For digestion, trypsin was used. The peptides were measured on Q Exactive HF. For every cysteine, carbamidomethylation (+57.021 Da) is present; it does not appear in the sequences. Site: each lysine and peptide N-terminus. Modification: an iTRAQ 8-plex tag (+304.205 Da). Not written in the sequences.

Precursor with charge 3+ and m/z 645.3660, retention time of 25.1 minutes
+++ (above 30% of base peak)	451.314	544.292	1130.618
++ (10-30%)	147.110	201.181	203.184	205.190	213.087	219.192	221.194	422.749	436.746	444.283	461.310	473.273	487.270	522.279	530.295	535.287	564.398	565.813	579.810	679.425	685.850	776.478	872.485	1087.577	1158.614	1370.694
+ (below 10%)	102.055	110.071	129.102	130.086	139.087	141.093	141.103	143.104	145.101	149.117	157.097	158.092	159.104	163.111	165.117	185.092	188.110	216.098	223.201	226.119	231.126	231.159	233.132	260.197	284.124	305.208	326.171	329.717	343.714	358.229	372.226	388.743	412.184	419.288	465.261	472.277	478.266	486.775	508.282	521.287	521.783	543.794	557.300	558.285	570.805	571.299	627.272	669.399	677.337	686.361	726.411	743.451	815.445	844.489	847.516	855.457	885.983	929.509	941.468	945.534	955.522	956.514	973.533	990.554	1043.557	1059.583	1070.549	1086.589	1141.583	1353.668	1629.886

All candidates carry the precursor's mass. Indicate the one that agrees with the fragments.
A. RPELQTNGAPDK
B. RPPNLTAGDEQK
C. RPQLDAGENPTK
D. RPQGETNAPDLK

D
Matched b and y ions stand at 3 for A, 3 for B, 4 for C and 21 for D.

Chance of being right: 99%
What each peak is:
mz,ion
544.292,b7(2+)
1130.618,a8
451.314,y1
564.398,y2
213.087,internal-PD
436.746,b5(2+)
487.270,b6(2+)
579.810,b8(2+)
776.478,y4
1087.577,b7
679.425,y3
535.287,b7-H2O(2+)
461.310,b1
872.485,b5
685.850,b10(2+)
1370.694,b10
1158.614,b8
677.337,b10-NH3(2+)
1059.583,a7
185.092,internal-PD-CO
388.743,y4(2+)
945.534,a6
844.489,a5
478.266,b6-H2O(2+)
973.533,b6
955.522,b6-H2O
571.299,b8-NH3(2+)
326.171,internal-PDL
216.098,internal-TN
472.277,y6-H2O(2+)
1070.549,b7-NH3
226.119,internal-PQ
669.399,b3-NH3
284.124,internal-APD
855.457,b5-NH3
627.272,internal-PQGETN
372.226,b4(2+)
412.184,internal-PQGE
956.514,b6-NH3
1353.668,b10-NH3
343.714,b3(2+)
570.805,b8-H2O(2+)
1141.583,b8-NH3
743.451,b4
847.516,y5
231.159,b1(2+)
102.055,immonium E
726.411,b4-NH3